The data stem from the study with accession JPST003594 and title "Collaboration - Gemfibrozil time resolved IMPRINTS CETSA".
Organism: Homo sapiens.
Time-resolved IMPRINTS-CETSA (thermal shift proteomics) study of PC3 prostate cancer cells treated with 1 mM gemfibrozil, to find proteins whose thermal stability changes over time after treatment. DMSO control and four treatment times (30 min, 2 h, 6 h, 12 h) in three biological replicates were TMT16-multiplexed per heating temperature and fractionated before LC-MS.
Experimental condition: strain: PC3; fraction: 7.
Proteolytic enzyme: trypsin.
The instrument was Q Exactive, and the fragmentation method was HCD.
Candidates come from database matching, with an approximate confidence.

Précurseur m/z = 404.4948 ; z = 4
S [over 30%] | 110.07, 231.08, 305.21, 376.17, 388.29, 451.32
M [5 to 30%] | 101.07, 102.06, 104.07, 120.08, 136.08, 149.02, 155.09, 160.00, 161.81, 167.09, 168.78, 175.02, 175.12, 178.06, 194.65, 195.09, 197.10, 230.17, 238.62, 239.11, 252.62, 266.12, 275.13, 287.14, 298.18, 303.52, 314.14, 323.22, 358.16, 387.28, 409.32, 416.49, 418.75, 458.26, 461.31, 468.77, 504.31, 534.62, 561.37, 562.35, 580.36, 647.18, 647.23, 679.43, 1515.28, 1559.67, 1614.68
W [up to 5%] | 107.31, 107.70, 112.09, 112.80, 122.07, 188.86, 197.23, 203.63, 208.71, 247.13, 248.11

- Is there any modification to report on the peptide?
  Yes, report a TMTpro tag on K5 and a TMTpro tag on K8.

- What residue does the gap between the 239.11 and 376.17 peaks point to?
  The peaks are 137.06 apart, matching histidine (H) with residue mass 137.06.

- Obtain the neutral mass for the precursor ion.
  In daltons, 1613.950, from (m/z − 1.00728) × 4.

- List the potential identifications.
  #1 THHQK[+304.2071]VEK[+304.2071]: 0.99

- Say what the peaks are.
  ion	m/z
immonium Q	101.07
immonium E	102.06
immonium H	110.07
b2	239.11
b4++	252.62
intact tag	305.21
b3-H2O	358.16
b3	376.17
y1	451.32
b5++	468.77
y2-H2O	562.35
y2	580.36
y3	679.43

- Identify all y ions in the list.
  y1, y2 and y3.

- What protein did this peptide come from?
  Ribosome-binding protein 1 (RRBP1, Q9P2E9), residues 52 to 59.

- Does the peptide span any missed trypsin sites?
  1 in total, after K5.